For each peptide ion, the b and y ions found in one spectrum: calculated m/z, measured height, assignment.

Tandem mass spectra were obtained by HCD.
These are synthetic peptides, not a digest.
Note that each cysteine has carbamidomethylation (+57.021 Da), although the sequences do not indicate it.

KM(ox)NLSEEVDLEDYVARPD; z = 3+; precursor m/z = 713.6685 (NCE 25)
134.045,17% = y1;
231.098,98% = y2;
387.199,26% = y3;
424.695,10% = b7(2+);
458.236,79% = y4;
503.265,14% = b4;
531.742,29% = b9(2+);
557.304,41% = y5;
588.284,11% = b10(2+);
652.806,14% = b11(2+);
710.319,16% = b12(2+);
719.339,8% = b6;
720.367,30% = y6;
791.851,12% = b13(2+);
835.394,50% = y7;
841.385,6% = b14(2+);
848.382,21% = b7;
947.450,36% = b8;
954.954,100% = b16(2+);
964.437,32% = y8;
1062.477,27% = b9;
1077.521,6% = y9;
1192.548,8% = y10

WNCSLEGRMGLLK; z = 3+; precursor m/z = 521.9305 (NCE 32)
147.113,80% = y1;
187.144,8% = y3(2+);
260.197,21% = y2;
301.130,8% = b2;
387.736,22% = y7(2+);
452.258,18% = y8(2+);
508.800,12% = y9(2+);
552.316,36% = y10(2+);
632.331,64% = y11(2+);
689.352,100% = y12(2+);
709.339,19% = b12(2+);
774.465,21% = y7;
903.508,20% = y8;
1103.624,14% = y10

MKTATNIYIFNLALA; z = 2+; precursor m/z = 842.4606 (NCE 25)
203.139,96% = y2;
260.143,20% = b2;
274.176,14% = y3;
361.190,4% = b3;
387.260,8% = y4;
432.228,3% = b4;
462.236,4% = b8(2+);
518.778,7% = b9(2+);
533.275,9% = b5;
592.313,11% = b10(2+);
647.318,19% = b6;
648.372,12% = y6;
649.334,100% = b11(2+);
705.876,97% = b12(2+);
741.395,47% = b13(2+);
760.402,65% = b7;
797.937,12% = b14(2+);
923.466,43% = b8;
1036.550,91% = b9;
1183.618,43% = b10;
1297.661,65% = b11;
1410.745,26% = b12;
1481.782,60% = b13

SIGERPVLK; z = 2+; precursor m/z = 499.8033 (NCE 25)
147.113,39% = y1;
201.123,33% = b2;
258.145,4% = b3;
260.197,14% = y2;
306.713,1% = y5(2+);
320.674,1% = b6(2+);
370.208,3% = b7(2+);
371.235,1% = y6(2+);
387.187,3% = b4;
399.745,16% = y7(2+);
426.751,4% = b8(2+);
456.287,13% = y8(2+);
456.318,5% = y4;
543.289,8% = b5;
612.419,9% = y5;
739.410,23% = b7;
741.462,4% = y6;
798.483,100% = y7;
852.494,56% = b8;
911.567,1% = y8

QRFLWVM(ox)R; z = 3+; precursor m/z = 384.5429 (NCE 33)
175.119,76% = y1;
211.115,6% = y3(2+);
216.621,3% = b3(2+);
285.167,66% = b2;
322.154,50% = y2;
421.223,100% = y3;
432.235,81% = b3;
512.281,4% = y7(2+);
545.319,91% = b4;
607.302,27% = y4;
731.399,18% = b5

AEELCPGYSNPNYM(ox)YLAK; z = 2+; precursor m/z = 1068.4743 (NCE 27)
147.113,7% = y1;
201.087,18% = b2;
218.150,10% = y2;
330.130,31% = b3;
443.214,24% = b4;
603.244,24% = b5;
767.356,43% = y13(2+);
847.371,28% = y14(2+);
1015.492,23% = y8;
1129.535,8% = y9;
1216.567,20% = y10;
1436.651,8% = y12;
1533.704,100% = y13;
1693.735,9% = y14

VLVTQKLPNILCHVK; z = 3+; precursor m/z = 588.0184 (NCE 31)
147.113,33% = y1;
213.160,82% = b2;
246.181,6% = y2;
312.228,7% = b3;
383.240,5% = y3;
490.771,13% = y8(2+);
541.334,7% = b5;
543.271,20% = y4;
547.313,3% = y9(2+);
611.360,15% = y10(2+);
656.355,24% = y5;
675.390,14% = y11(2+);
725.914,49% = y12(2+);
769.439,10% = y6;
775.448,66% = y13(2+);
831.990,21% = y14(2+);
883.482,8% = y7;
980.535,100% = y8;
1093.619,30% = y9;
1221.714,12% = y10